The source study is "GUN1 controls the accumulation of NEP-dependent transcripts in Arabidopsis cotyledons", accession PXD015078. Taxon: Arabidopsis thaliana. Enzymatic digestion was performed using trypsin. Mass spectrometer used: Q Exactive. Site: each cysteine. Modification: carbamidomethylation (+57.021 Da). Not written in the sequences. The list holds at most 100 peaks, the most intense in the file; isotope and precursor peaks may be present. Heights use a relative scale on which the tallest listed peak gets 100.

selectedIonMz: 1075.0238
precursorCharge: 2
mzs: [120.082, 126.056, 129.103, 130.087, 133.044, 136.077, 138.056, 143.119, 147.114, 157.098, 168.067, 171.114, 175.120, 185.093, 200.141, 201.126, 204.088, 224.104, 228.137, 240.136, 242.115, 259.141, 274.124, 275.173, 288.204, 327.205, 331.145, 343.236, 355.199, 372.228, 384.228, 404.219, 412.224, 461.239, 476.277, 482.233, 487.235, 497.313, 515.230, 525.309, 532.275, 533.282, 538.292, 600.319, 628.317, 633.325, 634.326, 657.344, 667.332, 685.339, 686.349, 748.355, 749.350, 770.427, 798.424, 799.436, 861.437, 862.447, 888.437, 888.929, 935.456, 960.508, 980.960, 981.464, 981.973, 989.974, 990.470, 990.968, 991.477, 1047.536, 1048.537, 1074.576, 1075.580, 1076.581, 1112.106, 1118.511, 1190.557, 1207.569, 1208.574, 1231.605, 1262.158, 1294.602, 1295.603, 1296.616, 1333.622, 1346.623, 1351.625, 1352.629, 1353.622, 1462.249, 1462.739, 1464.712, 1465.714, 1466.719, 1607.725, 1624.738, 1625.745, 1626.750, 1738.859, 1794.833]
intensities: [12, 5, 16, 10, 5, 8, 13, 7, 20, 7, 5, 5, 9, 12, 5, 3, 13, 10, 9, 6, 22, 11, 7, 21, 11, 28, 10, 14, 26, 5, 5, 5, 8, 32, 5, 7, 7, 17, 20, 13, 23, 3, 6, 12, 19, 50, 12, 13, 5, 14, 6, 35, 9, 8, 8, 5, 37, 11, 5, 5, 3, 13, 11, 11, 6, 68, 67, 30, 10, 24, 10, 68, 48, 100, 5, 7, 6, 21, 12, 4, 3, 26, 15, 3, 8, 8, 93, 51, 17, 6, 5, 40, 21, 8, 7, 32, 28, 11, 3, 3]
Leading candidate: GLPSGLCLGSCSVLDTAGEGAK, probability 99%
Monoisotopic mass: 2148.0191 Da
Mass error: +6.5 ppm
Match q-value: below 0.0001
Residues the ladder does not order: G1-L2, P3-S4, G20-A21
Peaks accounted for:
1351.63 → y14
989.97 → y20^2
990.47 → y20^2 iso1
1352.63 → y14 iso1
633.33 → y7
1464.71 → y15
861.44 → y9
748.36 → y8
1624.74 → y16
461.24 → y5
990.97 → y20^2 iso2
1625.75 → y16 iso1
327.21 → a4
1294.60 → y13
355.20 → b4
1047.54 → y11
532.28 → y6
242.12 → int(PSG)
1207.57 → y12
1465.71 → y15 iso1
275.17 → y3
515.23 → int(PSGLC)
147.11 → y1
628.32 → int(PSGLCL)
497.31 → a6
1353.62 → y14 iso2
129.10 → y1-18
1295.60 → y13 iso1
685.34 → b7
960.51 → y10
657.34 → a7
525.31 → b6
185.09 → int(PS)
634.33 → y7 iso1
1208.57 → y12 iso1
862.45 → y9 iso1
1626.75 → y16 iso2
981.46 → y20-18^2 iso1
980.96 → y20-18^2
1048.54 → y11 iso1
224.10 → int(PSG-18)
130.09 → y1-17
331.15 → int(GLC)
991.48 → y20^2 iso3
770.43 → a8
412.22 → b5
1333.62 → y14-18
798.42 → b8
1466.72 → y15 iso2
274.12 → int(LC)
1607.73 → y16-17
157.10 → int(PS-28)
143.12 → a2
981.97 → y20-18^2 iso2
1190.56 → y12-17
404.22 → y4
171.11 → b2
667.33 → b7-18
200.14 → y2-18
384.23 → a5
133.04 → imm(C(cam))
201.13 → y2-17
533.28 → y6 iso1
1296.62 → y13 iso2
1794.83 → y18